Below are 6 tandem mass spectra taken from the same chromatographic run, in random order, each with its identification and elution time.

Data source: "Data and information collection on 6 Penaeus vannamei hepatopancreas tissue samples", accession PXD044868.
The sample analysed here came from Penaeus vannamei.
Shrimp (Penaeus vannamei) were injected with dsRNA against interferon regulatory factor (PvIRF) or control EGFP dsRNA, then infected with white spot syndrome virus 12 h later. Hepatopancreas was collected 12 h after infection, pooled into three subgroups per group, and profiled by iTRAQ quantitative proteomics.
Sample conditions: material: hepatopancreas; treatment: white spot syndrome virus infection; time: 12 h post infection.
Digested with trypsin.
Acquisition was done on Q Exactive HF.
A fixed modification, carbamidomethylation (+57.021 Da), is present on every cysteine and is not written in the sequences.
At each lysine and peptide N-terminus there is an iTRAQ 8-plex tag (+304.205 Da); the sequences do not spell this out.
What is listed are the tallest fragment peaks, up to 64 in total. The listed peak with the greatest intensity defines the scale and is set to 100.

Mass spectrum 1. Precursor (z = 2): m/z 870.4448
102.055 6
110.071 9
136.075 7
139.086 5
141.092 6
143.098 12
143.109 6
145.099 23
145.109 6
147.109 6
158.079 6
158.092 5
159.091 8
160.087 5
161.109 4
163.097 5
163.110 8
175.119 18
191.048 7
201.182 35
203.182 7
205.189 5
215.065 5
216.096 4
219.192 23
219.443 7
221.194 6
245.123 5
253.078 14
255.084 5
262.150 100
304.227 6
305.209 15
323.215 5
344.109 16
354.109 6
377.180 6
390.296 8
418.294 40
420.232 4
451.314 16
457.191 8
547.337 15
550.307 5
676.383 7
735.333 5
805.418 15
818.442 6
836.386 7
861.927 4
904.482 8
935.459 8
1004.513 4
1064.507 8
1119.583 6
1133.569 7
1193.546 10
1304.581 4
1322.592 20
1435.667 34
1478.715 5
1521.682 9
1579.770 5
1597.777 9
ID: LEEEVTNLMDSR
Reliability: very strong, 99%
Ions assigned:
102.055 Imm-E
158.092 y1-NH3+
175.119 y1+
216.096 int TN
245.123 y2-NH3+
262.150 y2+
305.209 cleaved tag
377.180 y3+
390.296 a1+
418.294 b1+
547.337 b2+
676.383 b3+
735.333 y6+
805.418 b4+
836.386 y7+
861.927 precursor-NH3++
904.482 b5+
935.459 y8+
1064.507 y9+
1119.583 b7+
1193.546 y10+
1304.581 y11-H2O+
1322.592 y11+
1478.715 b10+
RT (min): 54.6

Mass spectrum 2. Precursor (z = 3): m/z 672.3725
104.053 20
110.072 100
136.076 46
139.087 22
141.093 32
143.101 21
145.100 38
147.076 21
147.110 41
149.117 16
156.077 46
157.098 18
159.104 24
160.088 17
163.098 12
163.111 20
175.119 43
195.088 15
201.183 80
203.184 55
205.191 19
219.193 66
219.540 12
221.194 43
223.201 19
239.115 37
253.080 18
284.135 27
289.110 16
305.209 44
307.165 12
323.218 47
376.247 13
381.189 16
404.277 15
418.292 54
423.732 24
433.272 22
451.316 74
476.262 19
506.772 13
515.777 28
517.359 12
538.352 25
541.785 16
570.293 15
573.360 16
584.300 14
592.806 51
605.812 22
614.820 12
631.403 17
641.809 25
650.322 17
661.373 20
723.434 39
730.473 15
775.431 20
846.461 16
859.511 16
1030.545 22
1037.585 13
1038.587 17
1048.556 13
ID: QDLNATTMLGQSK
Reliability: very strong, 99%
Ions assigned:
104.053 Imm-M
433.272 b1+
451.316 y1+
538.352 y2+
661.373 b3+
723.434 y4+
775.431 b4+
846.461 b5+
1030.545 b7-H2O+
1048.556 b7+
RT (min): 36.2

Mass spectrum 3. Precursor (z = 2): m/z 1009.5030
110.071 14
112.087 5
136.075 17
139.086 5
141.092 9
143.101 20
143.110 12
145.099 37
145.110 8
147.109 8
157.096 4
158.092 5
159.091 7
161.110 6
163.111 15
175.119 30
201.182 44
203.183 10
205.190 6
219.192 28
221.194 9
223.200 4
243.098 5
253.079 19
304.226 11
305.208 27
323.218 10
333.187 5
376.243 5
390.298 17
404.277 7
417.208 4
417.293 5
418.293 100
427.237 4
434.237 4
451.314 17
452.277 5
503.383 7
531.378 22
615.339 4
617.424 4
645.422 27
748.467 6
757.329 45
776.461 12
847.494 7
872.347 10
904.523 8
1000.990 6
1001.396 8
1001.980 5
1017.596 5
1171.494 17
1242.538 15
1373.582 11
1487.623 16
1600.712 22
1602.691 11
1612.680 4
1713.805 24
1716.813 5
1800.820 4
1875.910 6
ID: LLNMAGIEDCYTSAR
Reliability: very strong, 99%
Ions assigned:
112.087 Imm-R-NH3
136.075 Imm-Y
158.092 y1-NH3+
175.119 y1+
333.187 y3+
390.298 a1+
417.208 y4-NH3+
418.293 b1+
434.237 y4+
503.383 a2+
531.378 b2+
617.424 a3+
645.422 b3+
748.467 a4+
757.329 y6+
776.461 b4+
847.494 b5+
872.347 y7+
904.523 b6+
1000.990 precursor-NH3++
1001.396 y8+
1017.596 b7+
1171.494 y10+
1242.538 y11+
1373.582 y12+
1487.623 y13+
1600.712 y14+
RT (min): 51.2

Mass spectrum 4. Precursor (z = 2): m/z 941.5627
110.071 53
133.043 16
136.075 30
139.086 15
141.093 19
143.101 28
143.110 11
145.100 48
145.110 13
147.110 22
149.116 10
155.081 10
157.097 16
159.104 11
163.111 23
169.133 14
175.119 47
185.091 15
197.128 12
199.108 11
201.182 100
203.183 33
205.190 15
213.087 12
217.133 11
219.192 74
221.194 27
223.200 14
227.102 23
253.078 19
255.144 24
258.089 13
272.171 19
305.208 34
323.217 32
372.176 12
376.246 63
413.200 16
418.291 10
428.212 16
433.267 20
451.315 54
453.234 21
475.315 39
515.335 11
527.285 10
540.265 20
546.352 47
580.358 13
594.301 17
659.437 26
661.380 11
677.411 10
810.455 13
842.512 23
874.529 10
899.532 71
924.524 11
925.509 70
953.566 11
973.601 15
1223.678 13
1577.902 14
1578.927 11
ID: AVAISQVVTEEK
Reliability: very strong, 99%
Ions assigned:
376.246 b1+
451.315 y1+
475.315 b2+
546.352 b3+
580.358 y2+
659.437 b4+
810.455 y4+
874.529 b6+
973.601 b7+
1223.678 y8+
RT (min): 42.9

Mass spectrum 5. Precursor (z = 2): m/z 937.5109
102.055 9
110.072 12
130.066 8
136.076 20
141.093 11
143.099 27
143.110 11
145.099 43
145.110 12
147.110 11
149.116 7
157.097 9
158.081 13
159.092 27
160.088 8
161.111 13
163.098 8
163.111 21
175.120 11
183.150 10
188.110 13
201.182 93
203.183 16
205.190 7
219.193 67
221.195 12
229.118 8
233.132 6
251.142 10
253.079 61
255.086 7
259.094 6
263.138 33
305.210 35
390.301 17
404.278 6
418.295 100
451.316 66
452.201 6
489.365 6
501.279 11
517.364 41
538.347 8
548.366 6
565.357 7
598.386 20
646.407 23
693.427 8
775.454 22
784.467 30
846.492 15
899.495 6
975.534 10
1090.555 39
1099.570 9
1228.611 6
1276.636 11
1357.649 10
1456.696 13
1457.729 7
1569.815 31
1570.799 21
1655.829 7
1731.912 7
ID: LVEEAEDWFK
Reliability: very strong, 99%
Ions assigned:
102.055 Imm-E
159.092 Imm-W
305.210 cleaved tag
390.301 a1+
418.295 b1+
451.316 y1+
489.365 a2+
517.364 b2+
598.386 y2+
646.407 b3+
775.454 b4+
784.467 y3+
846.492 b5+
899.495 y4+
975.534 b6+
1090.555 b7+
1099.570 y6+
1228.611 y7+
1276.636 b8+
1357.649 y8+
RT (min): 55.6

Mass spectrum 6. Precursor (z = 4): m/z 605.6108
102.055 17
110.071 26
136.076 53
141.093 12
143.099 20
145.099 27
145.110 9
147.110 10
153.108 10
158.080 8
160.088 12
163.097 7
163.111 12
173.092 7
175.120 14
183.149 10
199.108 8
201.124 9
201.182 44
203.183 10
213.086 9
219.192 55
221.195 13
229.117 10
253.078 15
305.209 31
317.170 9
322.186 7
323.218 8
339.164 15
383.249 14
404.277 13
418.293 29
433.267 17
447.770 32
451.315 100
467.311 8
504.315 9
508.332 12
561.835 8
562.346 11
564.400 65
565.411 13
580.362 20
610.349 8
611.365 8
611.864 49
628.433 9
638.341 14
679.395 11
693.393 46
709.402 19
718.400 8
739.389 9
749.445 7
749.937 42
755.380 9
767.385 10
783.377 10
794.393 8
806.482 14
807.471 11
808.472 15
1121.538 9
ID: QLEDKYLIVEEK
Reliability: very strong, 99%
Ions assigned:
102.055 Imm-E
136.076 Imm-Y
305.209 cleaved tag
433.267 b1+
451.315 y1+
562.346 y2-H2O+
580.362 y2+
611.864 b5++
693.393 b6++
709.402 y3+
749.937 b7++
806.482 b8++
808.472 y4+
RT (min): 40.5